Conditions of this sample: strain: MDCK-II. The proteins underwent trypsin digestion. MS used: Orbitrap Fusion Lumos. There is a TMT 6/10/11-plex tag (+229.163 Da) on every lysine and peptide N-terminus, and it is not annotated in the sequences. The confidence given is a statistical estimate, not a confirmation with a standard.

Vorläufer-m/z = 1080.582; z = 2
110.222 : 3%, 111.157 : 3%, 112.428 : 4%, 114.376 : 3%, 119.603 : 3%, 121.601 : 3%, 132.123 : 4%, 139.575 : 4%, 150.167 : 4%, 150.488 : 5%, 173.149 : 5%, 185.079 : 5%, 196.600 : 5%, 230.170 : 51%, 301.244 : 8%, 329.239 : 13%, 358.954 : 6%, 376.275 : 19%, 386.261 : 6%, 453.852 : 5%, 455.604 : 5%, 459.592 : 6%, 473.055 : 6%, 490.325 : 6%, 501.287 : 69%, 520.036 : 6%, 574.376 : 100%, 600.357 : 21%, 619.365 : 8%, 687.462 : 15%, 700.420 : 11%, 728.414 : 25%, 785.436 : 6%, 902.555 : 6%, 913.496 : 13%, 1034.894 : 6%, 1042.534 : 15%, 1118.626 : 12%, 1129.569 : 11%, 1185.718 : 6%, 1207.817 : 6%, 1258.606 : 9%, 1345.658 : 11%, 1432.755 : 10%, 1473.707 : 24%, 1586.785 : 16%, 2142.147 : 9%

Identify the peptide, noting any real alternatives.
VGDVQGQESESQLPTK, probability 0.99

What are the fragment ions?
y3 = 574.38; b3 = 501.29; cleaved tag = 230.17; b5 = 728.41; b12 = 1473.71; b4 = 600.36; y1 = 376.28; b13 = 1586.79; b8 = 1042.53; y4 = 687.46; b7 = 913.50; b1 = 329.24; y8 = 1118.63; b9 = 1129.57; a5 = 700.42; y11 = 1432.76; b10 = 1258.61; a1 = 301.24; y6 = 902.56; b6 = 785.44; b2 = 386.26

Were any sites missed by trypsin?
There are none.

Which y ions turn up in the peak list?
y1, y3, y4, y6, y8 and y11.